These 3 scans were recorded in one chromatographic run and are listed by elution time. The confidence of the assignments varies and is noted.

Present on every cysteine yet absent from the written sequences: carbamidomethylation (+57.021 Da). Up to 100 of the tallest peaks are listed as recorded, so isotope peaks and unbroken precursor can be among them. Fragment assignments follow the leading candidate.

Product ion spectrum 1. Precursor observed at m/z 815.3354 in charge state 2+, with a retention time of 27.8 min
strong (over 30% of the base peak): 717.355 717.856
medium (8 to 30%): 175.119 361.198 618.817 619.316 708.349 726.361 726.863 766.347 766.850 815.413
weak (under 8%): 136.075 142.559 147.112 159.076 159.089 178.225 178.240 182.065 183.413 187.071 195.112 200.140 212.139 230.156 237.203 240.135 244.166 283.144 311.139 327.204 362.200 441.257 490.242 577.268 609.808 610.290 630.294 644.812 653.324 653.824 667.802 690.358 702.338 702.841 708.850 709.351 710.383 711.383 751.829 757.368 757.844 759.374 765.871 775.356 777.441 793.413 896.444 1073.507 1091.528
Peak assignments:
159.09: imm(W)
175.12: y1+
361.20: y2+
362.20: y2+ isotope
490.24: y3+
577.27: y4+
618.82: y10-H3PO4++
619.32: y10-H3PO4++ isotope
667.80: y10++
690.36: y5+
759.37: y6-H3PO4+
766.35: parent-H3PO4++
766.85: parent-H3PO4++ isotope
896.44: y7-H3PO4+
Plausible peptides:
  GAS(ph)PSRHS(ph)ISEWR 95%
PTMs: phosphorylation on S3 and phosphorylation on S8 | Theoretical neutral mass: 1628.6498 Da | Protein match: Membrane-associated phosphatidylinositol transfer protein 2 (Pitpnm2, Q6ZPQ6) | Location: 314-326 | Stretches of unproven order: G1-S3, P4-S8

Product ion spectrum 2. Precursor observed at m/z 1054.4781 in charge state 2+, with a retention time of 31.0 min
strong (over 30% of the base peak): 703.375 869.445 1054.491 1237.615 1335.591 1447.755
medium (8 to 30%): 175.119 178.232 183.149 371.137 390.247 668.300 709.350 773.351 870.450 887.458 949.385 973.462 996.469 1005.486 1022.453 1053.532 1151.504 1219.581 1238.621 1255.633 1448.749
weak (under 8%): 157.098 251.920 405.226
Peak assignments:
175.12: y1+
371.14: b4-H2O+
390.25: y3+
668.30: y12++
703.38: y6+
709.35: b8-CH4SO+
773.35: b8+
869.45: y8-H3PO4+
870.45: y8-H3PO4+ isotope
1005.49: parent-H3PO4++
1151.50: y10+
1237.62: y12-H3PO4+
1238.62: y12-H3PO4+ isotope
1335.59: y12+
1447.76: y14-H3PO4+
1448.75: y14-H3PO4+ isotope
Plausible peptides:
  M(ox)GPSSSPIPSPSPS(ph)PTDSKR 45%
  M(ox)GPSSSPIPSPS(ph)PSPTDSKR 40%
The doubt is over which residue is modified.
Protein match: Protein kinase C gamma type (Prkcg, P63318) | Location: 317-336

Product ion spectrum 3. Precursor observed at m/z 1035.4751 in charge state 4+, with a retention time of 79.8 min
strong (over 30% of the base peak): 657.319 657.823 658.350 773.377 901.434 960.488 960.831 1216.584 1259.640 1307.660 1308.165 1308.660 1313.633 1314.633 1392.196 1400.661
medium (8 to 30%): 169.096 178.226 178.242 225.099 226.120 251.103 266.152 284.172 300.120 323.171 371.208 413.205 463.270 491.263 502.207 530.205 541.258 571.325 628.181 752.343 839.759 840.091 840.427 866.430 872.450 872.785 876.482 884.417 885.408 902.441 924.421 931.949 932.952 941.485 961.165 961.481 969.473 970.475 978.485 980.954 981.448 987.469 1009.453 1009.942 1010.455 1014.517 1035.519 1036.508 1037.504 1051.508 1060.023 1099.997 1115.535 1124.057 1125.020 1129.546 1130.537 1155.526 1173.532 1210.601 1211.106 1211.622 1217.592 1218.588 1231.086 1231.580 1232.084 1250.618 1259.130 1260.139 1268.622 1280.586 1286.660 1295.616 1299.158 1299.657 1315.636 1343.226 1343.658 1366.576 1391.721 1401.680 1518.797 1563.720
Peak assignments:
284.17: y2+
300.12: int. PSD
371.21: y3+
413.21: int. PSDI
541.26: int. PSDIQ
571.33: y5+
628.18: b5-NH3+
657.32: y12++
657.82: y12++ isotope
658.35: y6+
752.34: b14-NH3++
773.38: y7+
884.42: y8-NH3+
901.43: y8+
902.44: y8+ isotope
980.95: b18-NH3++
981.45: b18-NH3++ isotope
1009.45: b19-NH3++
1014.52: y9+
1129.55: y10+
1216.58: y11+
1217.59: y11+ isotope
1218.59: y11+ 2nd isotope
1231.09: b23++
1231.58: b23++ isotope
1232.08: b23++ 2nd isotope
1295.62: y12-H2O+
1313.63: y12+
1314.63: y12+ isotope
1315.64: y12+ 2nd isotope
1400.66: y13+
1563.72: y14+
Plausible peptides:
  QS(ph)PDHPTLGASVLHITENGPTEVDYSPSDIQDSSLSHK 70%
  QSPDHPTLGAS(ph)VLHITENGPTEVDYSPSDIQDSSLSHK 10%
  QSPDHPT(ph)LGASVLHITENGPTEVDYSPSDIQDSSLSHK 5%
The doubt is over which residue is modified.
Protein match: Microtubule-associated protein 1B (Map1b, P14873) | Location: 1661-1698

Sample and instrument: The sample was taken from Mus musculus. Experimental condition: strain: C57; material: sensorimotor cortex homogenate; treatment: monomeric alpha-synuclein (control); time: 3 months post-injection; extract: phosphopeptide enrichment (PolyMAC). The protease here was trypsin. Setup: Orbitrap Fusion Lumos, HCD.